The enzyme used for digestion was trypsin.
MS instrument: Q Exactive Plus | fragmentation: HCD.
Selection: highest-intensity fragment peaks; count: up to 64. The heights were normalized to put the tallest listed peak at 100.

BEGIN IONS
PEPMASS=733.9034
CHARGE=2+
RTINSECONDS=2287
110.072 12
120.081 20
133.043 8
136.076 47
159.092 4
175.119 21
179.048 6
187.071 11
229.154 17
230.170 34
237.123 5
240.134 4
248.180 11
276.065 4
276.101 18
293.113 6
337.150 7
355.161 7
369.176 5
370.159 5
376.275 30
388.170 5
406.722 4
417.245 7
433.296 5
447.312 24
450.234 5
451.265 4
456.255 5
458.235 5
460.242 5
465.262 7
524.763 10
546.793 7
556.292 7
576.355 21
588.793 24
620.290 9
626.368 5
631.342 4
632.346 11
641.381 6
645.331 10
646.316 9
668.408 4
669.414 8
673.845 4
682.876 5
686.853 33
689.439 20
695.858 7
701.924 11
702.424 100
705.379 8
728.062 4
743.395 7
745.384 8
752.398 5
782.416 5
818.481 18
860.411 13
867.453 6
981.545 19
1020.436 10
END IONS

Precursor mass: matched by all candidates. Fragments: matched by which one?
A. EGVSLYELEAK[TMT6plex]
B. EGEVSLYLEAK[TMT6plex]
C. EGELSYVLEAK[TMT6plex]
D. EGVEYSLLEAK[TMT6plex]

Option A. Matched b and y ion counts: 7 for A, 5 for B, 5 for C and 5 for D.

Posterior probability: 0.99
Fragment annotation:
* 376.28 = y_1
* 447.31 = y_2
* 576.36 = y_3
* 689.44 = y_4
* 818.48 = y_5
* 981.55 = y_6
* 187.07 = b_2
* 355.16 = b_4-H2O
* 136.08 = imm(Y)
* 230.17 = whole tag